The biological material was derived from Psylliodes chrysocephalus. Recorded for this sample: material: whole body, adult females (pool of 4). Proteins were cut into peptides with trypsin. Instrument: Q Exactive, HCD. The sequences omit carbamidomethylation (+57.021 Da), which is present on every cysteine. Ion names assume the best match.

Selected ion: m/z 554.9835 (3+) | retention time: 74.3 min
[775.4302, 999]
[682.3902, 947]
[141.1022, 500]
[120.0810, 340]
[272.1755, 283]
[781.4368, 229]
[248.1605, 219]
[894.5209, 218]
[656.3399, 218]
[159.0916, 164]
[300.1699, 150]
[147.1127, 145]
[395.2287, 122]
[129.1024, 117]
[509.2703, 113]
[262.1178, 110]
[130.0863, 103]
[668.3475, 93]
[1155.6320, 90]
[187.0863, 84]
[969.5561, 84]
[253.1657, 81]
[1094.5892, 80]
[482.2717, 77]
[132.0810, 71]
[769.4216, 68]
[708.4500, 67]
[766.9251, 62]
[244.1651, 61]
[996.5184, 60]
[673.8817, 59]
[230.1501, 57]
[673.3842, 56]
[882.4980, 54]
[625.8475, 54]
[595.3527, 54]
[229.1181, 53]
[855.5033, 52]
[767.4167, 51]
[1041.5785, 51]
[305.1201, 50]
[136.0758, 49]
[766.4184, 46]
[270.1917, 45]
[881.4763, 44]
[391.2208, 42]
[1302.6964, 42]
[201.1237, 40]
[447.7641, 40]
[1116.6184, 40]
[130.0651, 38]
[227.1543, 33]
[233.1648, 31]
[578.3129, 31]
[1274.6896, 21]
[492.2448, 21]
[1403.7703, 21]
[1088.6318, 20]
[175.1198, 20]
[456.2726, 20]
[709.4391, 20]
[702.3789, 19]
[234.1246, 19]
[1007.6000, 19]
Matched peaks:
147.11: y1 +K
248.16: y2 +T
395.23: y3 +F
509.27: y4 +N
656.34: y5 +F
769.42: y6 +I
882.50: y7 +I
1094.59: y9 +PD
625.85: y10++ +R
682.39: y11++ +L
775.43: y12++ +W
300.17: b2 +IW
781.44: b6
391.22: b6++
894.52: b7 +I
447.76: b7++
1007.60: b8 +I
129.10: y1-H2O
130.09: y1-NH3
230.15: y2-H2O
492.24: y4-NH3
673.38: y11-H2O++
673.88: y11-NH3++
766.42: y12-H2O++
766.93: y12-NH3++
272.18: a2
201.12: internal-DI-CO
229.12: internal-DI
234.12: internal-FN-CO
262.12: internal-FN
270.19: internal-LR
456.27: internal-WLR
482.27: internal-LRPD
120.08: F immonium
159.09: W immonium
Possible sequences:
* IWLRPDIIFNFTK | very strong, 99%
Mods: none
Theoretical neutral mass: 1661.9293 Da
Precursor mass error: -0.4 ppm
Explained intensity: 74%
Backbone bonds with an ion: 11 of 12
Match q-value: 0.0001
Species: Psylliodes chrysocephalus
Observed mass: 1661.929 Da
Residues whose order the peaks leave open: P5-D6